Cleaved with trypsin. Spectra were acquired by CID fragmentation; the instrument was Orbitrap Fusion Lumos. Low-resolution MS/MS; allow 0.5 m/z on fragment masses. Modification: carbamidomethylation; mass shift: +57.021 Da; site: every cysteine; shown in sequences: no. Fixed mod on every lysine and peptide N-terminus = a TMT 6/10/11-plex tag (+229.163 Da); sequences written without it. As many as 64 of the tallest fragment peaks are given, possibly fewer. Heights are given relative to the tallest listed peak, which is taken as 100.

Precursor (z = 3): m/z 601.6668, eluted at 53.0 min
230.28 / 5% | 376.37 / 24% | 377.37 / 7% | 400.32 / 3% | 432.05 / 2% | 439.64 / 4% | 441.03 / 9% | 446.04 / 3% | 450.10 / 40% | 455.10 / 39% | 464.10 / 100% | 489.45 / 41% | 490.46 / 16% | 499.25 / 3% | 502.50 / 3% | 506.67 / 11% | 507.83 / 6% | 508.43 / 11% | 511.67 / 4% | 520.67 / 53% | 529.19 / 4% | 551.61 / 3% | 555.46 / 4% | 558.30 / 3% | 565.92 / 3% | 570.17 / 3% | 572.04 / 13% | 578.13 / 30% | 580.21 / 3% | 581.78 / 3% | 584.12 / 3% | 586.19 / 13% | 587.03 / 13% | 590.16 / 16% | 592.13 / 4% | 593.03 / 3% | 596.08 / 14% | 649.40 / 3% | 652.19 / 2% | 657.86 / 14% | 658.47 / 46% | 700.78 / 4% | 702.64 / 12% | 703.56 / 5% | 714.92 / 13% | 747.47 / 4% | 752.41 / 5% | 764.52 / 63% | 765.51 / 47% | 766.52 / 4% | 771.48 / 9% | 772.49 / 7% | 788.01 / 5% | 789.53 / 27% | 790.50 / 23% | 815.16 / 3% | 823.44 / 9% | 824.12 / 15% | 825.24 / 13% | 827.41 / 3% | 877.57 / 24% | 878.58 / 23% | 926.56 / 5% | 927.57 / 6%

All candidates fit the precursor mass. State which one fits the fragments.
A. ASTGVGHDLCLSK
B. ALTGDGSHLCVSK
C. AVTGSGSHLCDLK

Best fit: C
Looking at matched b and y ions, we get 6 for A, 2 for B and 17 for C.

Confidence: 99%
Peaks accounted for: b8++ = 464.10; y4 = 764.52; b9++ = 520.67; y2 = 489.45; b8-H2O++ = 455.10; b7 = 789.53; y1 = 376.37; y5 = 877.57; y2 iso1 = 490.46; b11++ = 657.86; p-H2O+++ = 596.08; y11++ = 702.64; b7-H2O = 771.48; y1 iso1 = 377.37; b8 = 926.56; y4-NH3 = 747.47; b2 = 400.32; y7++ = 551.61